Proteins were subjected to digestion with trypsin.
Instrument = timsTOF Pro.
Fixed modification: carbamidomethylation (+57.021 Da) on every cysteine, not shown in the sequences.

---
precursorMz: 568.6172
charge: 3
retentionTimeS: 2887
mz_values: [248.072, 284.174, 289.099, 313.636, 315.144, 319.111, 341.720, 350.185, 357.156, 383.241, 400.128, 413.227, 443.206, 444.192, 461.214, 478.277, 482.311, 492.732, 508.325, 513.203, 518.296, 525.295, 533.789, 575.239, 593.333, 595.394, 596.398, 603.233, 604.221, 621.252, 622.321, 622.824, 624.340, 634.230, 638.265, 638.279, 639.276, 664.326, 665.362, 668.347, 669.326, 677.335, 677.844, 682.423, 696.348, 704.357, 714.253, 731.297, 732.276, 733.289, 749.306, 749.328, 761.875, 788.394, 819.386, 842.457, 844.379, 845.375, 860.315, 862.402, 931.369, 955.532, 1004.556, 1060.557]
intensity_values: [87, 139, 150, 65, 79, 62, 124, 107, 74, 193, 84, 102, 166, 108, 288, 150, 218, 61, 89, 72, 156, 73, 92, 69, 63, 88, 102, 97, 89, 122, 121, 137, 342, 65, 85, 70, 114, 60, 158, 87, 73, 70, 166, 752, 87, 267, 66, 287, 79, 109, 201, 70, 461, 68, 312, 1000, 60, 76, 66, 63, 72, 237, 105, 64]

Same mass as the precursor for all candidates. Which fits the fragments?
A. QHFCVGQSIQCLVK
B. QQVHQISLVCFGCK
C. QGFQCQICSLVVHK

It is C, QGFQCQICSLVVHK. Series b and y, matched ions: 1 for A, 1 for B and 15 for C.

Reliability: 0.99
Annotated peaks: internal CS = 248.072; y2 = 284.174; internal QC = 289.099; b3-H2O = 315.144; y6++ = 341.720; y3 = 383.241; b4-H2O = 443.206; b4-NH3 = 444.192; b4 = 461.214; y8++ = 478.277; y4 = 482.311; y9-NH3++ = 533.789; y5 = 595.394; b5-H2O = 603.233; b5-NH3 = 604.221; b5 = 621.252; y10++ = 622.321; y10++ isotope = 622.824; y11-H2O++ = 677.335; y11-NH3++ = 677.844; y6 = 682.423; b6-H2O = 731.297; b6-NH3 = 732.276; b6 = 749.306; y13++ = 788.394; y7 = 842.457; b7-H2O = 844.379; b7-NH3 = 845.375; b7 = 862.402; y8 = 955.532